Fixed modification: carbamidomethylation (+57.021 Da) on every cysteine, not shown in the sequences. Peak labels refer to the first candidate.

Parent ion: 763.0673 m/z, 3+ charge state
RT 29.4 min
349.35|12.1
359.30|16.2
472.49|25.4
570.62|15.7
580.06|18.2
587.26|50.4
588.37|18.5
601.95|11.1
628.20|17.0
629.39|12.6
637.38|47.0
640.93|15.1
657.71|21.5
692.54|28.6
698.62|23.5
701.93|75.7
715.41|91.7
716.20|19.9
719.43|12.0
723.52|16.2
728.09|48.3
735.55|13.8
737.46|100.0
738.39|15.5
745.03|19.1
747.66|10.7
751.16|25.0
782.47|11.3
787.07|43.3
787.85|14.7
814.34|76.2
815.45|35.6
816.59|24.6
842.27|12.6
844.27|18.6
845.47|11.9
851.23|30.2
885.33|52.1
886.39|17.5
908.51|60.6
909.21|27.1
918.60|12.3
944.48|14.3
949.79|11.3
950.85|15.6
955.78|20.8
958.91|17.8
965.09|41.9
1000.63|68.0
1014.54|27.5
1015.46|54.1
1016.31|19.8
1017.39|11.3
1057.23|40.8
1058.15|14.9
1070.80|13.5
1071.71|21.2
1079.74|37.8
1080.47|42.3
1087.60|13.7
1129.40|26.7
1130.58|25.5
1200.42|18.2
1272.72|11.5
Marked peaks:
m/z 737.46: b14++
m/z 715.41: y6
m/z 814.34: y7
m/z 701.93: b13++
m/z 1000.63: b19++
m/z 908.51: b17++
m/z 1015.46: y19++
m/z 885.33: y8
m/z 587.26: y5
m/z 637.38: b12++
m/z 787.07: b15++
m/z 1080.47: y20++
m/z 965.09: b18++
m/z 1057.23: b20++
m/z 815.45: y7 iso1
m/z 851.23: b16++
m/z 1014.54: y9
m/z 1129.40: y10
m/z 844.27: b7
m/z 588.37: y5 iso1
m/z 580.06: b11++
m/z 1200.42: y11
m/z 958.91: y18++
m/z 886.39: y8 iso1
m/z 359.30: y3
m/z 1087.60: b10
Top candidate: KELEESKTAAADEAVQDLALR
Certainty: confident, 99%
Alternatives: none in contention
Theoretical neutral mass: 2286.1703 Da
Intensity explained: 61%
Taxon: Trichococcus patagoniensis

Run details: Species sampled: Trichococcus patagoniensis. Conditions of this sample: strain: DSM 18806T; material: cells; treatment: growth at 30 °C; extract: French press lysate, in-gel tryptic digest; fraction: gel slice a. The proteins had been digested by trypsin. Fragmentation: CID; instrument: LTQ Orbitrap. MS2 resolution: low (0.5 m/z tolerance).